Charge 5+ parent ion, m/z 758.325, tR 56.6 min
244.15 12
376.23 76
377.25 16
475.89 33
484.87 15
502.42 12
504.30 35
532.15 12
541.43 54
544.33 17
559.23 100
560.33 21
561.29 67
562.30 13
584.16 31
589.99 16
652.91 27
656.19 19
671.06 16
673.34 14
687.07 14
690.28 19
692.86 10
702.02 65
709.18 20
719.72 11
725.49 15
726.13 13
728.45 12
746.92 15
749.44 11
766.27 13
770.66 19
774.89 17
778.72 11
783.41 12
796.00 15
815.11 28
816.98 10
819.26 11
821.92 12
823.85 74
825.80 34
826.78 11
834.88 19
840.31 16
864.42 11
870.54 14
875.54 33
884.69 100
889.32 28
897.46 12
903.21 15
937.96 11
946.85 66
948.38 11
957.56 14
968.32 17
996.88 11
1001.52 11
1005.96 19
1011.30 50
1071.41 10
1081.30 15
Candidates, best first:
- (tmt)-AEEPPSQLDQDTQVQDMDEGS(ph)DDEEEGQK(tmt) | confident
Modifications: a TMT 6/10/11-plex tag on the N-terminus, phosphorylation on S21 and a TMT 6/10/11-plex tag on K29 | Chemical formula: C144[13C]8H238N37[15N]2O69PS | Cleavages seen: 15 of 28 | Organism: Homo sapiens | Observed mass: 3786.589 Da
Identified fragments:
244.15 12 ?
376.23 76 y1+
377.25 16 y1+ isotope
475.89 33 ?
484.87 15 ?
502.42 12 ?
504.30 35 y2+
532.15 12 ?
541.43 54 b8++
544.33 17 ?
559.23 100 b3+
560.33 21 b3+ isotope
561.29 67 y3+
562.30 13 y3+ isotope
584.16 31 ?
589.99 16 ?
652.91 27 y10-H3PO4++
656.19 19 b4+
671.06 16 ?
673.34 14 y4-NH3+ or y9++
687.07 14 ?
690.28 19 y4+
692.86 10 ?
702.02 65 y10++
709.18 20 ?
719.72 11 ?
725.49 15 ?
726.13 13 ?
728.45 12 ?
746.92 15 ?
749.44 11 ?
766.27 13 y11++
770.66 19 ?
774.89 17 ?
778.72 11 ?
783.41 12 ?
796.00 15 ?
815.11 28 ?
816.98 10 ?
819.26 11 y5+
821.92 12 ?
823.85 74 y12++
825.80 34 ?
826.78 11 ?
834.88 19 ?
840.31 16 b6+ or y13-H3PO4++
864.42 11 ?
870.54 14 ?
875.54 33 b14-H2O++
884.69 100 b14++
889.32 28 y13++
897.46 12 ?
903.21 15 ?
937.96 11 ?
946.85 66 y14++
948.38 11 y6+
957.56 14 ?
968.32 17 ?
996.88 11 b16-H2O++
1001.52 11 ?
1005.96 19 b16++
1011.30 50 y15++
1071.41 10 b17++
1081.30 15 ?

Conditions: Material from Homo sapiens was analysed. The sample: strain: HEK293T; material: cells; extract: phosphopeptide enrichment (Fe-NTA); fraction: 2. The digesting enzyme was trypsin. Instrument = Orbitrap Fusion Lumos; fragmentation = CID. Low-resolution MS/MS; allow 0.5 m/z on fragment masses.